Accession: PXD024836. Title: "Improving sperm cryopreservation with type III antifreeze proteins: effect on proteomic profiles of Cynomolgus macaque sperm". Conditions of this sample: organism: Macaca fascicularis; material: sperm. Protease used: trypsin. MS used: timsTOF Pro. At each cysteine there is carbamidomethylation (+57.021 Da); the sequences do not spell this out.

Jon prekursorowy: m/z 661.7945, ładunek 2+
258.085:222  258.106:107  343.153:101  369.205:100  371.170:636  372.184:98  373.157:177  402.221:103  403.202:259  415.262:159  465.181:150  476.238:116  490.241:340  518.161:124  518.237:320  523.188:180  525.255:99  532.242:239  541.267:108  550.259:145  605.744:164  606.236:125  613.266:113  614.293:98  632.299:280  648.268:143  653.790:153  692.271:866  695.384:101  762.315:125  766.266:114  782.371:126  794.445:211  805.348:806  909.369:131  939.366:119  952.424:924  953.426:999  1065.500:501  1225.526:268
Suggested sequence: PCIFICENNR
Estimated confidence: 99%
Mods: only the fixed ones
Bonds covered: 7 of 9
Measured neutral mass: 1321.574 Da
Peptide ends: one end was not made by the enzyme
Stretches of unproven order: N8-R10
Fragment assignments: y3+ = 403.202, y4+ = 532.242, y5+ = 692.271, y6+ = 805.348, y7+ = 952.424, y8+ = 1065.500, y9+ = 1225.526, y9++ = 613.266, b2+ = 258.085, b3+ = 371.170, b4+ = 518.237, a4+ = 490.241, int(CENN) = 518.161, y7+ 13C = 953.426